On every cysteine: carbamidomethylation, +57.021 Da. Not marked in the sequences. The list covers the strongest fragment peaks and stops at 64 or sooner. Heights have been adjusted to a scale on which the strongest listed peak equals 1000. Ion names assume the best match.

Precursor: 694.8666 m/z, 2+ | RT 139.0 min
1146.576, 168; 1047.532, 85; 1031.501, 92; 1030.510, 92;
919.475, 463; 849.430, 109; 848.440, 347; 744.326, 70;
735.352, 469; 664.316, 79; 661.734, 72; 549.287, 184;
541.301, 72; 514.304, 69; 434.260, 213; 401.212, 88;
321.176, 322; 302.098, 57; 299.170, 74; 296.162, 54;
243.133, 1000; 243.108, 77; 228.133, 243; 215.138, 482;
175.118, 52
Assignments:
  215.14 a(2)
  228.13 int. VQ
  243.13 b(2)
  299.17 int. VQA
  302.10 int. ADD
  321.18 y(3)
  434.26 y(4)
  541.30 b(5)
  549.29 y(5)
  664.32 y(6)
  735.35 y(7)
  848.44 y(8)
  919.48 y(9)
  1030.51 y(10)-NH3
  1047.53 y(10)
Putative IDs: {"LEVQALADDISSK": "secure"}
Modifications: none | Elemental formula: C59H101N15O23 | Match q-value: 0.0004 | Observed mass: 1387.719 Da

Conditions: Conditions of this sample: organism: Trichodesmium; material: colonies of mixed morphology; setting: open ocean surface, subtropical Atlantic; extract: SDS protein extract, tryptic digest. Digestion was done with trypsin. Acquired on Q Exactive HF.